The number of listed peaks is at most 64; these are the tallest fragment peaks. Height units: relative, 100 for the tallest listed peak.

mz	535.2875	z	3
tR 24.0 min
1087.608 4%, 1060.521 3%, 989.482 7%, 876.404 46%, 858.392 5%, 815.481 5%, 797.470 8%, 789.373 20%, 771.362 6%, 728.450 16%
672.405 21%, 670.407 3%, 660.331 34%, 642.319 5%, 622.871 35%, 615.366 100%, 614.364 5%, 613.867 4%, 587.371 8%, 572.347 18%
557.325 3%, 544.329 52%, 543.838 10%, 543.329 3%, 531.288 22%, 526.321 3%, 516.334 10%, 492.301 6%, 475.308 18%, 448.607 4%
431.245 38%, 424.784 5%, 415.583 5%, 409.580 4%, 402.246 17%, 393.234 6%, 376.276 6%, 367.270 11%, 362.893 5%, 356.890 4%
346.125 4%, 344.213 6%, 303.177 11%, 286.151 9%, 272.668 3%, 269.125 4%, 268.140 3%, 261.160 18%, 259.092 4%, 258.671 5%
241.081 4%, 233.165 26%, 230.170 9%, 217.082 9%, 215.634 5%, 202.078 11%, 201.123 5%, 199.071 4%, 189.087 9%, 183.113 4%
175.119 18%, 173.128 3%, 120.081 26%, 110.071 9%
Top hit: [TMT6plex]-NSIALSEEEVQR
Assignment confidence: moderate, 65%
Lower-ranked matches: [TMT6plex]-NSLALSEEEVQR - very low, 35%
Fragment ions (best match):
m/z 173.13: internal-SI-CO
m/z 175.12: y1
m/z 183.11: internal-SI-H2O
m/z 189.09: internal-SE-CO
m/z 199.07: internal-SE-H2O
m/z 201.12: internal-SI
m/z 217.08: internal-SE
m/z 230.17: tag ion
m/z 241.08: internal-EE-H2O
m/z 259.09: internal-EE
m/z 286.15: y2-NH3
m/z 303.18: y2
m/z 344.21: b1
m/z 346.13: internal-SEE
m/z 402.25: y3
m/z 431.25: b2
m/z 516.33: a3
m/z 526.32: b3-H2O
m/z 531.29: y4
m/z 544.33: b3
m/z 587.37: a4
m/z 615.37: b4
m/z 642.32: y5-H2O
m/z 660.33: y5
m/z 728.45: b5
m/z 771.36: y6-H2O
m/z 789.37: y6
m/z 797.47: b6-H2O
m/z 815.48: b6
m/z 858.39: y7-H2O
m/z 876.40: y7
m/z 989.48: y8
m/z 1060.52: y9

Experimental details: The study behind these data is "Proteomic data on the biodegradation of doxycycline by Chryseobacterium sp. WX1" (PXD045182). Species sampled: Chryseobacterium sp. P567. Digestion enzyme: trypsin. Instrument: Orbitrap Exploris 480, HCD.